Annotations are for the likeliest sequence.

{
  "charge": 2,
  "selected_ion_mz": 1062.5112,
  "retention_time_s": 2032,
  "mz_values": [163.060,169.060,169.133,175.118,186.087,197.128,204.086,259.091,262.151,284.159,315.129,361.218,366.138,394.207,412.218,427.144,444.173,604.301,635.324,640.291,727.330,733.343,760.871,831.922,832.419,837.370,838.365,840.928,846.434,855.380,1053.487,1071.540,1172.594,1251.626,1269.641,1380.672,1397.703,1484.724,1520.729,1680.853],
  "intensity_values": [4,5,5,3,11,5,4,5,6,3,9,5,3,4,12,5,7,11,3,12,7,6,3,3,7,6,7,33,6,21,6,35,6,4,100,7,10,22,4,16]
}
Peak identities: 169.060 b(2)-17, 169.133 int PV-28, 175.118 y(1), 186.087 b(2), 197.128 int PV, 259.091 int EE, 262.151 y(2), 284.159 int PVS, 315.129 b(3), 361.218 y(3), 412.218 int PVSQ, 427.144 b(4)-17, 444.173 b(4), 604.301 y(5), 635.324 y(11)^2+, 640.291 b(6), 727.330 b(7), 733.343 y(6), 831.922 y(15)-18^2+, 832.419 y(15)-17^2+, 837.370 b(8)-18, 838.365 b(8)-17, 840.928 y(15)^2+, 846.434 y(7), 855.380 b(8), 1053.487 b(10), 1071.540 y(9), 1172.594 y(10), 1251.626 y(11)-18, 1269.641 y(11), 1380.672 y(12)-17, 1397.703 y(12), 1484.724 y(13), 1520.729 b(14), 1680.853 y(15)
Candidates:
#1 GQEEPVSQPTPQLENEVSR	secure, 99%
Molecular formula: C88H142N26O35
Monoisotopic mass: 2123.0131 Da
Error: -2.5 ppm
Matched intensity: 96%
Cleavages seen: 14 of 18
Source protein: UNC5C-like protein (UNC5CL, Q8IV45)
Protein positions: 48-66
Protein's organism: Homo sapiens
Measured neutral mass: 2123.008 Da
Stretches of unproven order: G1-Q2, P5-V6, P11-Q12, N15-E16

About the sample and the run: Taxonomy: Homo sapiens. Spectra were acquired by HCD fragmentation.